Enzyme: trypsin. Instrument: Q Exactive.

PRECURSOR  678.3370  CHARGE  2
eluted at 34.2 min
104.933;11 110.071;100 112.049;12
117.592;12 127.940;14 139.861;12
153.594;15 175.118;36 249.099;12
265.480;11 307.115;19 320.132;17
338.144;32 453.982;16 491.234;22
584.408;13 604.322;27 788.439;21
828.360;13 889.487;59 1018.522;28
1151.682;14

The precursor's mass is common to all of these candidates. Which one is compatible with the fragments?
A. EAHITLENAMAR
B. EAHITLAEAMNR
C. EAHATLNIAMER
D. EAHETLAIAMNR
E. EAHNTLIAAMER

D, sequence EAHETLAIAMNR. b and y ions with a match: 3 for A, 4 for B, 3 for C, 7 for D and 3 for E.

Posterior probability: 0.99
Fragment matches: immonium H (110.071); y8 (889.487); y1 (175.118); b3 (338.144); y9 (1018.522); y5 (604.322); y4 (491.234); y7 (788.439); b3-H2O (320.132)